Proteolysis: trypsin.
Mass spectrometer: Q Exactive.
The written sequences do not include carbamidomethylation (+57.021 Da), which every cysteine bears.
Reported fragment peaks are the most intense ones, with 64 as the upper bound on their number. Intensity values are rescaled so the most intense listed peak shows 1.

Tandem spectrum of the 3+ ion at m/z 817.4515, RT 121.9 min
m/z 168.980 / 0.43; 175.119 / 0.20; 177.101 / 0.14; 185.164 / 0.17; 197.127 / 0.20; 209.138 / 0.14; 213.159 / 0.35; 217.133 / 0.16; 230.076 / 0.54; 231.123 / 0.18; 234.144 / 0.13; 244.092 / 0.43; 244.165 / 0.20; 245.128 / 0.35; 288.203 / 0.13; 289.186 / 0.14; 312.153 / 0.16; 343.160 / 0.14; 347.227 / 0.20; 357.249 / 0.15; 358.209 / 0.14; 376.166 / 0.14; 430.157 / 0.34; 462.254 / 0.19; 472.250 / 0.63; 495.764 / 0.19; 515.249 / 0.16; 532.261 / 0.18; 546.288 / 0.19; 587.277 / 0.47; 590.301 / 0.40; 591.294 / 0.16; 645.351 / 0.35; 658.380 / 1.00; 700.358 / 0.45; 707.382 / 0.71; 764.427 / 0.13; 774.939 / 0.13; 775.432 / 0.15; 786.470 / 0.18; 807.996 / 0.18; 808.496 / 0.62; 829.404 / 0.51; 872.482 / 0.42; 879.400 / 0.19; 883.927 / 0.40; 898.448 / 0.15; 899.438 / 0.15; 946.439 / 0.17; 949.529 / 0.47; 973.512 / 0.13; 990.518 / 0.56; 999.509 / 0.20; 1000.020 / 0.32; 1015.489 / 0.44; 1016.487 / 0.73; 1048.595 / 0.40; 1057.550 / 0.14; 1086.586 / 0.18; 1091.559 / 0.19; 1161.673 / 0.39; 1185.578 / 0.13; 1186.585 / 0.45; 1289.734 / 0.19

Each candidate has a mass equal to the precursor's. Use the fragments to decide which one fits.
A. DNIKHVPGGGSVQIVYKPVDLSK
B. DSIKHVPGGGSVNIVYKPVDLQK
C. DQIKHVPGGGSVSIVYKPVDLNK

A fits best.

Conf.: 99%
Annotated peaks:
b2: 230.08
y2: 234.14
internal PVD: 312.15
b3: 343.16
y3: 347.23
y4: 462.25
b5-H2O: 590.30
y6: 658.38
b6: 707.38
y7: 786.47
y17++: 872.48
y8: 949.53
y9: 1048.60
y10: 1161.67
y11: 1289.73